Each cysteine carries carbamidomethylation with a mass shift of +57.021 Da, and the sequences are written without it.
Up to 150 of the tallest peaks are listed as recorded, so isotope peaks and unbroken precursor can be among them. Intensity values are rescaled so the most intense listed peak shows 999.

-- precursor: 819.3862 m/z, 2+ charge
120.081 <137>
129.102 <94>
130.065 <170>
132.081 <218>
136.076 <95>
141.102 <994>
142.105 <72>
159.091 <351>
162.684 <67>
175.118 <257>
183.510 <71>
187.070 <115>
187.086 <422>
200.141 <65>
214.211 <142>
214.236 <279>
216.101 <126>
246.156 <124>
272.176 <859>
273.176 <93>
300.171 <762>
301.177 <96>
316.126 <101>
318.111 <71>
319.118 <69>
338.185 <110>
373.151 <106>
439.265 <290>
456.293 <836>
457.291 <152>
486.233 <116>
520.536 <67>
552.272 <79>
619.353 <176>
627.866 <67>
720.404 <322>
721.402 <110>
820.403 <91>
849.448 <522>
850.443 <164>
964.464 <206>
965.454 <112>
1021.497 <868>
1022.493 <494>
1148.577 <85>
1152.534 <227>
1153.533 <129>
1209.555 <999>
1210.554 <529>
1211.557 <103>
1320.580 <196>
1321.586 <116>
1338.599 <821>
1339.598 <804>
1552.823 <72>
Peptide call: LWEGMGDETYPLAR
Confidence: very strong
Modified residues: none; Monoisotopic mass: 1636.7555 Da; Intensity explained: 72%; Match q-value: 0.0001; Measured neutral mass: 1636.758 Da; Stretches of unproven order: L1-W2, P11-L12
Matched peaks: [(136.076, "immonium Y"), (159.091, "immonium W"), (175.118, "y1"), (187.070, "internal EG"), (246.156, "y2"), (272.176, "a2"), (300.171, "b2"), (301.177, "b2 M+1"), (318.111, "internal EGM"), (373.151, "internal WEG"), (439.265, "y4-NH3"), (456.293, "y4"), (486.233, "b4"), (619.353, "y5"), (720.404, "y6"), (721.402, "y6 M+1"), (849.448, "y7"), (964.464, "y8"), (1021.497, "y9"), (1022.493, "y9 M+1"), (1152.534, "y10"), (1153.533, "y10 M+1"), (1209.555, "y11"), (1210.554, "y11 M+1"), (1211.557, "y11 M+2"), (1320.580, "y12-H2O"), (1321.586, "y12-H2O M+1"), (1338.599, "y12"), (1339.598, "y12 M+1")]

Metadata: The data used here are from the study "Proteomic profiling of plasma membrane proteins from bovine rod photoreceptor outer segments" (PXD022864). The study's record names Bos taurus and Mus musculus. The sample: material: retina serial section; section number: 3. The enzyme used for digestion was trypsin. How were the spectra acquired? On Q Exactive HF, using HCD.